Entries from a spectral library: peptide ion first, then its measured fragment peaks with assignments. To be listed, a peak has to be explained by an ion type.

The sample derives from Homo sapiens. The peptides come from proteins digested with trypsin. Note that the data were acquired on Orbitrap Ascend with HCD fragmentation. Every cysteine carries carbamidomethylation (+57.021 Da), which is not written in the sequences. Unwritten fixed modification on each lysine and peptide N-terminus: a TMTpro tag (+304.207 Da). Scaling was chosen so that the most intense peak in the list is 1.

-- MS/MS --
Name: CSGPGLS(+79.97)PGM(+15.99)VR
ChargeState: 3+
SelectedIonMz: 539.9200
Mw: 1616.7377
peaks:
155.08	0.08 "internal GP"
175.12	0.09 "y1"
256.15	0.06 "y5-64(2+)"
274.19	0.05 "y2"
288.15	0.15 "y5(2+)"
305.21	0.05 "tag ion"
322.66	0.08 "y6-98(2+)"
379.20	0.06 "y7-98(2+)"
414.25	0.08 "y4-64"
421.22	0.03 "y3"
437.25	0.04 "a1"
456.24	0.19 "y9-98(2+)"
465.24	0.20 "b1"
478.24	0.10 "y4"
484.75	0.03 "y10-98(2+)"
505.23	0.04 "y9(2+)"
511.30	0.30 "y5-64"
524.28	0.04 "a2"
534.27	0.04 "b2-18"
552.28	0.17 "b2"
575.30	0.35 "y5"
581.30	0.05 "a3"
591.29	0.10 "b3-18"
609.30	1.00 "b3"
644.32	0.11 "y6-98"
735.38	0.04 "a5"
742.29	0.05 "y6"
757.40	0.11 "y7-98"
763.37	0.38 "b5"
814.42	0.25 "y8-98"
876.46	0.03 "b6"
911.48	0.06 "y9-98"
912.40	0.03 "y8"
945.48	0.08 "b7-98"
Confidence in the match: 99%